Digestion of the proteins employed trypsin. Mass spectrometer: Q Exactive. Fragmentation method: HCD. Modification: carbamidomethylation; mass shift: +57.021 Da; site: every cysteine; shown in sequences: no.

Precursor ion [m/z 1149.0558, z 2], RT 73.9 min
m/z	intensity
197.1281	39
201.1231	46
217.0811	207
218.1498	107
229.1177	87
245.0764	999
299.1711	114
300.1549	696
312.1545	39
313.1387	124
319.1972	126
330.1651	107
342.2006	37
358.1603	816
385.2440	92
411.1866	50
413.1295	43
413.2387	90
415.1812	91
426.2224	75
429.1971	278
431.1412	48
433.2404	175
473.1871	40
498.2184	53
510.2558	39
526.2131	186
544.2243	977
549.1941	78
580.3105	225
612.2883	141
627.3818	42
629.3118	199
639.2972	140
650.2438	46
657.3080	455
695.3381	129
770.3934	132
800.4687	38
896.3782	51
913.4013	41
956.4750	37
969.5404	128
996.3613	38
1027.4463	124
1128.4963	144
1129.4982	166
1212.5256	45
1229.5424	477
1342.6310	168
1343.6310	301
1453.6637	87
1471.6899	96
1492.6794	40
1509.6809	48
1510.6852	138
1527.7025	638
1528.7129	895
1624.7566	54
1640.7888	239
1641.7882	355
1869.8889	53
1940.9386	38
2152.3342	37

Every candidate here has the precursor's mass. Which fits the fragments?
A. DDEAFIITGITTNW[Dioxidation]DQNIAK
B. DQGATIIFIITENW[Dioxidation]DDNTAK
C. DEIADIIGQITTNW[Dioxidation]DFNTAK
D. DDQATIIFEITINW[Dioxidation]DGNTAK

Best fit: C

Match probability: 90%
Peaks accounted for: 218.1498 y2, 319.1972 y3, 433.2404 y4, 580.3105 y5, 695.3381 y6, 913.4013 y7, 1027.4463 y8, 1128.4963 y9, 1229.5424 y10, 1342.6310 y11, 1527.7025 y13, 1640.7888 y14, 245.0764 b2, 358.1603 b3, 429.1971 b4, 544.2243 b5, 657.3080 b6, 770.3934 b7, 201.1231 y2-NH3, 896.3782 y7-NH3, 1212.5256 y10-NH3, 1453.6637 y12-NH3, 1510.6852 y13-NH3, 411.1866 b4-H2O, 526.2131 b5-H2O, 639.2972 b6-H2O, 217.0811 a2, 330.1651 a3, 629.3118 a6, 229.1177 DI internal, 299.1711 IGQ internal, 300.1549 IAD internal, 342.2006 DII internal, 413.2387 IADI internal, 549.1941 TNW[Dioxidation]D internal, 1129.4982 y9 13C, 1528.7129 y13 13C, 1641.7882 y14 13C